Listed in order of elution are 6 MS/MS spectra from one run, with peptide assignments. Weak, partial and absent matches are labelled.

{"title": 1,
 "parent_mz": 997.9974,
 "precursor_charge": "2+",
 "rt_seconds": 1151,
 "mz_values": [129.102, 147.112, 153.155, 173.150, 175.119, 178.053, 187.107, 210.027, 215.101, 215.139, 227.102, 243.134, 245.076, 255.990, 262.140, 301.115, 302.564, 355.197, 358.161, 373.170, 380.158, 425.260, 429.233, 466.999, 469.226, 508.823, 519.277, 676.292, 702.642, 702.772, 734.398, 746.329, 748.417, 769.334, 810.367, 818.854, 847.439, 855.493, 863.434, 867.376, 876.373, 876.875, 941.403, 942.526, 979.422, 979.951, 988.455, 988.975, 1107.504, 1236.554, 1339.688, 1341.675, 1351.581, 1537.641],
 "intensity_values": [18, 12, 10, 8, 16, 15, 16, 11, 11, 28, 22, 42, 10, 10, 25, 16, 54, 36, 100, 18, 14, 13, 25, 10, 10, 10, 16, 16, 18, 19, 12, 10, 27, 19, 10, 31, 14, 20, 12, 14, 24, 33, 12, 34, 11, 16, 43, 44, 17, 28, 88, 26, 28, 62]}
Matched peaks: y1+ +R = 175.119, y3+ +HI = 425.260, y7+ = 855.493, y8+ +S = 942.526, y12+ = 1339.688, y13++ +K = 734.398, y15++ +PE = 847.439, b3+ +EGN = 301.115, b9++ = 469.226, b12+ +DSP = 1236.554, b4-H2O+ = 380.158, precursor-NH3++ = 988.975, PEK internal = 355.197
Leading candidate: EGNPEKPGQDSPPVHHIR isolated at M+1 - 99%
Mods: none; Protein's organism: Tenebrio molitor

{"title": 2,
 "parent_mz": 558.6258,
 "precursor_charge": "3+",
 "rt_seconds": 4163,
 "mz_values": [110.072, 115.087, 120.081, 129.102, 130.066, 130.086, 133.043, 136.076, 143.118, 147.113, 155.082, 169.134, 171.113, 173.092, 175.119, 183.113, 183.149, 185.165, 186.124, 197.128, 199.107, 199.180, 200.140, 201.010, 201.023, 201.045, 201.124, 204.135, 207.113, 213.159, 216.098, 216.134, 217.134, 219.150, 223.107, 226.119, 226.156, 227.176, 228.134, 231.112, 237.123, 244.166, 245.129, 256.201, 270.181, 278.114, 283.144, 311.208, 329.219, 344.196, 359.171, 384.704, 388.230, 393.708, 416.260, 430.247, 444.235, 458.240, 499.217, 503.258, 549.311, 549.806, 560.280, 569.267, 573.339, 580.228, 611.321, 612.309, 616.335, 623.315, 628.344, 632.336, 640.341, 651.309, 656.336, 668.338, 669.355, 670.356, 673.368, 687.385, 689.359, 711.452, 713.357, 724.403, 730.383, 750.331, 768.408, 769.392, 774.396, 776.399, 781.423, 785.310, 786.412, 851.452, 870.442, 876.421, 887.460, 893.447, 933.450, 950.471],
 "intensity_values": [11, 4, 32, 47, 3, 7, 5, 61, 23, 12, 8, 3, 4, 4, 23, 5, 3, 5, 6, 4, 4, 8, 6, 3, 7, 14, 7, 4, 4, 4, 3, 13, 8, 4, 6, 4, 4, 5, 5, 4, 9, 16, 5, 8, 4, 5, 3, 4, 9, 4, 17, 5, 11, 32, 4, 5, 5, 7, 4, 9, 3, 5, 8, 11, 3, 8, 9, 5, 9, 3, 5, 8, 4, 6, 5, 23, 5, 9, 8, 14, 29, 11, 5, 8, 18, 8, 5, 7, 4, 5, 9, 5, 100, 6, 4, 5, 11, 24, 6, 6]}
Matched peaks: y1+ +R = 175.119, y3+ +NV = 388.230, y4+ +D = 503.258, y5+ +L = 616.335, y6+ +N = 730.383, y7+ +Y = 893.447, b2+ +KG = 186.124, b5+ +PD[Carbamidomethyl]N = 569.267, b6+ +V = 668.338, b7+ +I = 781.423, y6-NH3+ = 713.357, y7-NH3+ = 876.421, b6-NH3+ = 651.309, a6+ = 640.341, Imm-Y = 136.076
Leading candidate: KGPD[Carbamidomethyl]NVIYNLDNVR - 55%; alternatively [Carbamidomethyl]-KGPDNVIYNLDNVR - 10%
The doubt is over which residue is modified.

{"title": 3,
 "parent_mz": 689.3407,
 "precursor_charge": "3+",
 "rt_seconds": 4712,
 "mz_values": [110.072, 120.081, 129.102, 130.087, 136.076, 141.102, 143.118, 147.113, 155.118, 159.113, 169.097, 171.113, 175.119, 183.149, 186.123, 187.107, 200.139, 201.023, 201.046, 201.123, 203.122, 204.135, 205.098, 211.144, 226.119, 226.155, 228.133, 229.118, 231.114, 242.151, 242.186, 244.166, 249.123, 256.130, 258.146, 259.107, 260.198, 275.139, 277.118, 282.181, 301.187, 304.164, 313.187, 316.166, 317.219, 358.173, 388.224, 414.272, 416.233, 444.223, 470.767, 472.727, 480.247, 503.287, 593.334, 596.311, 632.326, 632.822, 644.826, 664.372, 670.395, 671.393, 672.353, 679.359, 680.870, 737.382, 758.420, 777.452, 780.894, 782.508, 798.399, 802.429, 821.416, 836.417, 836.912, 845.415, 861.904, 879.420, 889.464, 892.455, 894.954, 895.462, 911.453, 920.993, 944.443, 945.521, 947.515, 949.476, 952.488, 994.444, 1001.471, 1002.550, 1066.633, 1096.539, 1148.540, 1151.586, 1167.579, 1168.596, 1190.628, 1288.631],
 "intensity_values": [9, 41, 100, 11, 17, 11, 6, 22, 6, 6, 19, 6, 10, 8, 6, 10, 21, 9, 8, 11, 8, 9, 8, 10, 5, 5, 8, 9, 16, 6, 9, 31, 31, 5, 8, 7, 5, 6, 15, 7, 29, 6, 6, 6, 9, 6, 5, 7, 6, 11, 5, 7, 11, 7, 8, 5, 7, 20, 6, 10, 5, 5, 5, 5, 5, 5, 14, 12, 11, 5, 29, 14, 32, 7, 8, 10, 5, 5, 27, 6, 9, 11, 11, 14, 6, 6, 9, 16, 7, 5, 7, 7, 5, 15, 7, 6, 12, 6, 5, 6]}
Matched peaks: y1+ +K = 147.113, y4+ +GFE = 480.247, y5+ +L = 593.334, y6+ +A = 664.372, y7+ +L = 777.452, y10+ +DC[Carbamidomethyl]V = 1151.586, y11+ +H = 1288.631, y11++ = 644.826, y13++ +GK = 737.382, y14++ +S = 780.894, y15++ +E = 845.415, y16++ +V = 894.954, b2+ +EF = 277.118, y1-H2O+ = 129.102, y1-NH3+ = 130.087, y2-H2O+ = 258.146, y15-H2O++ = 836.417, y15-NH3++ = 836.912, b2-H2O+ = 259.107, b3-H2O+ = 358.173, a2+ = 249.123, ALG internal = 242.151, Imm-H = 110.072, Imm-F = 120.081, y16++ 13C = 895.462
Leading candidate: EFVESGKHDC[Carbamidomethyl]VLALGFEK isolated at M+1 - 99%
Mods: carbamidomethylation on C10; Protein's organism: Tenebrio molitor

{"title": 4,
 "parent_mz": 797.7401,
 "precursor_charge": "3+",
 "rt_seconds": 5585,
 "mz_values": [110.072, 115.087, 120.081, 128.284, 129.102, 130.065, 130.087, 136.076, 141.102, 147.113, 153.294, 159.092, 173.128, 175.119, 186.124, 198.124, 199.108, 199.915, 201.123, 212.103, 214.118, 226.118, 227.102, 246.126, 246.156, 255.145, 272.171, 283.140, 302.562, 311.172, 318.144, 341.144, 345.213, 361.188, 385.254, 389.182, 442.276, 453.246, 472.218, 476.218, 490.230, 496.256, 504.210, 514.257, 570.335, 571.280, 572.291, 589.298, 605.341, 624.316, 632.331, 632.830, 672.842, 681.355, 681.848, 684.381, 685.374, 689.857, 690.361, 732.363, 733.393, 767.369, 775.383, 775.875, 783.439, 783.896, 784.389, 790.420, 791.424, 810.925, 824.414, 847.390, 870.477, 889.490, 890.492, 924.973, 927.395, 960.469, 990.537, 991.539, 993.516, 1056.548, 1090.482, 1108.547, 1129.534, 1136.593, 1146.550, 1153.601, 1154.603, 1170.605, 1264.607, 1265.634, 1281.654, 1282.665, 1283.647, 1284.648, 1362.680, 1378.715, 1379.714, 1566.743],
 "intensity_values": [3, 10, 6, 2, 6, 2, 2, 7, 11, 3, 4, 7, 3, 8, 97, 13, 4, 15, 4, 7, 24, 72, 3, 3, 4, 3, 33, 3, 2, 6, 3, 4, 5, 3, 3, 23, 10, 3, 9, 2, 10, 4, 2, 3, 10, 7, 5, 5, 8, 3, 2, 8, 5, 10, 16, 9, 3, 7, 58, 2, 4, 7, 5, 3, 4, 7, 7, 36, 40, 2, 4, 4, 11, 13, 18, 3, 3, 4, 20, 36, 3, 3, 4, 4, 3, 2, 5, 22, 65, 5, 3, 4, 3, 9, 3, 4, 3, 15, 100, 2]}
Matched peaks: y1+ +R = 175.119, y2+ +A = 246.156, y5+ +PNI = 570.335, y6+ +N = 684.381, y7+ +V = 783.439, y8+ +S = 870.477, y9+ +W = 1056.548, y11+ +GG = 1170.605, y12+ +N = 1284.648, y15++ +PGQ = 783.896, b2+ +SL = 201.123, b6+ = 514.257, b9+ +PNV = 824.414, y15-NH3++ = 775.383, b3-H2O+ = 311.172, b6-H2O+ = 496.256, a2+ = 173.128, Imm-W = 159.092
Leading candidate: SLQGGAPNVPGQNGGWSVNPNIAR isolated at M+1 - 90%
Mods: none

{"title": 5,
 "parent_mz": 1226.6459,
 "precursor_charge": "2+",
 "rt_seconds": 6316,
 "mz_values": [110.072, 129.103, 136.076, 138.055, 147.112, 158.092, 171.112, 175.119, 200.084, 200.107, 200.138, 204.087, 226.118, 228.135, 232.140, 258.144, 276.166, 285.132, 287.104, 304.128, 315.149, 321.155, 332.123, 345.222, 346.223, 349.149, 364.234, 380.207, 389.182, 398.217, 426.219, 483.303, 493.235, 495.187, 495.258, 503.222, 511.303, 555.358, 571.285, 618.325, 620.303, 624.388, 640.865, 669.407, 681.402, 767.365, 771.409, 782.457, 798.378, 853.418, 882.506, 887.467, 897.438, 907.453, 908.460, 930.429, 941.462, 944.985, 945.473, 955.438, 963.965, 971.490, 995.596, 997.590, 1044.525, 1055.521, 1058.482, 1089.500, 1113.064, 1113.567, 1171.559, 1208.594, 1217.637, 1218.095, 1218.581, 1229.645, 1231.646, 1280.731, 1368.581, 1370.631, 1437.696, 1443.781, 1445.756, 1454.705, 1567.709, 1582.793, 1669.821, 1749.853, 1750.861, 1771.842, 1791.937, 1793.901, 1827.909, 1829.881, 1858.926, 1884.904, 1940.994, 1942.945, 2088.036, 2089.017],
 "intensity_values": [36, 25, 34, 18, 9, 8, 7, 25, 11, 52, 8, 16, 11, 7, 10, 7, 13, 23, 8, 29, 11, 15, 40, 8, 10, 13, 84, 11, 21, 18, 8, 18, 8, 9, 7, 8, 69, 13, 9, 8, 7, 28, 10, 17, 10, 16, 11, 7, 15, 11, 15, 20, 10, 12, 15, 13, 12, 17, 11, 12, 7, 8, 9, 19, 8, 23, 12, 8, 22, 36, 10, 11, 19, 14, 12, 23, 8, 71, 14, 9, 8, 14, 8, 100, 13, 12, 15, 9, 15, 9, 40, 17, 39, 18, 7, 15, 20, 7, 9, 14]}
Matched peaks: y1+ +R = 175.119, y2+ +T = 276.166, y5+ +NTE = 620.303, y6+ +F = 767.365, y7+ +Y = 930.429, y8+ +Q = 1058.482, y9+ +L = 1171.559, y11+ +PW = 1454.705, y12+ +K = 1582.793, y13+ +S = 1669.821, y15+ +GT = 1827.909, y16+ +I = 1940.994, y17+ +F = 2088.036, y17++ = 1044.525, y18++ +H = 1113.064, b3+ +IIH = 364.234, b4+ +F = 511.303, b5+ +I = 624.388, b6+ +G = 681.402, b7+ +T = 782.457, b9+ +SK = 997.590, b11+ +PW = 1280.731, b11++ = 640.865, y1-NH3+ = 158.092, y11-NH3+ = 1437.696, b3-H2O+ = 346.223, precursor-NH3++ = 1217.637, IG internal = 171.112, HF internal = 285.132, IHF internal = 398.217, Imm-H = 110.072, Imm-Y = 136.076, y18++ 13C = 1113.567
Leading candidate: IIHFIGTSKPWLQYFNTETR isolated at M+1 - 99%
Mods: none; Protein's organism: Tenebrio molitor

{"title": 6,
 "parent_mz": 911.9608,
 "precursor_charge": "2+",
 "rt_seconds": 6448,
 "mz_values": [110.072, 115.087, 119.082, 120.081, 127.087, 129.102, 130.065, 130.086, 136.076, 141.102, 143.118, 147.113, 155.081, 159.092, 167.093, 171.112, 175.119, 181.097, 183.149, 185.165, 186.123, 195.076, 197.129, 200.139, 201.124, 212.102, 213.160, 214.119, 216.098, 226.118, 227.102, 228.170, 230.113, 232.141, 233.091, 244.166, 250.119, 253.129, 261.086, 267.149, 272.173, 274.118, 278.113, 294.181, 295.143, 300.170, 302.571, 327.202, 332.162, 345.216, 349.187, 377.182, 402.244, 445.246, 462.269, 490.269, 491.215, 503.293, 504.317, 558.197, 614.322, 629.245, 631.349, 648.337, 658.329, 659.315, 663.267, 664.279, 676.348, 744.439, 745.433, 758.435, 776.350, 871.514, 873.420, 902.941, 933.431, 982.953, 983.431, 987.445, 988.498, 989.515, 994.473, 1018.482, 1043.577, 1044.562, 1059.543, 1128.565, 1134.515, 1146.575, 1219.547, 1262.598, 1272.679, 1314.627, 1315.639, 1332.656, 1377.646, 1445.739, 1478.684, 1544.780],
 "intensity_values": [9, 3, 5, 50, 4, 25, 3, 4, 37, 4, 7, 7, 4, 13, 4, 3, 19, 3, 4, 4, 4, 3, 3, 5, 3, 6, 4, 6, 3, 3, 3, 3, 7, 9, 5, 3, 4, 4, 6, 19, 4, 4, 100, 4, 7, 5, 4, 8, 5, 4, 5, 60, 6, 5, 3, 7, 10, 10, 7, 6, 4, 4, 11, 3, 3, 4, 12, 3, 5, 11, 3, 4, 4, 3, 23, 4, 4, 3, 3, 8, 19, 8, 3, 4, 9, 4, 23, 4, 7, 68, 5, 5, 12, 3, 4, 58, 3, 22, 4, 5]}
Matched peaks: y1+ +R = 175.119, y2+ +G = 232.141, y4+ +GL = 402.244, y5+ +T = 503.293, y6+ +Q = 631.349, y7+ +I = 744.439, y9+ +DE = 988.498, y10+ +A = 1059.543, y11+ +S = 1146.575, y12+ +W = 1332.656, y13+ +L = 1445.739, b2+ +YN = 278.113, b3+ +V = 377.182, b4+ +L = 490.269, b5+ +W = 676.348, y6-NH3+ = 614.322, y11-H2O+ = 1128.565, y12-NH3+ = 1315.639, b2-NH3+ = 261.086, b5-H2O+ = 658.329, b5-NH3+ = 659.315, a2+ = 250.119, a3+ = 349.187, a4+ = 462.269, precursor-NH3++ = 902.941, GL-CO internal = 143.118, GL internal = 171.112, VL-CO internal = 185.165, NV-CO internal = 186.123, QT-H2O internal = 212.102, VL internal = 213.160, NV internal = 214.119, QT internal = 230.113, WS internal = 274.118, LW internal = 300.170, NVL internal = 327.202, Imm-Y = 136.076, Imm-W = 159.092
Leading candidate: YNVLWSADEIQTGLGR isolated at M+1 - 99%
Mods: none; Protein's organism: Tenebrio molitor

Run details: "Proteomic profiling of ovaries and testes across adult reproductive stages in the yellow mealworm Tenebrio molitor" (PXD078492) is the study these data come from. The sample is from Tenebrio molitor. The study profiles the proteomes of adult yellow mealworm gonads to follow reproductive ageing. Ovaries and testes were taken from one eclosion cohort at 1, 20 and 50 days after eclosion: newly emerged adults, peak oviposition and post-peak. Experimental condition: material: ovary; time: 1 days post-eclosion. The digesting enzyme was trypsin. Spectra were recorded on Q Exactive HF using HCD fragmentation.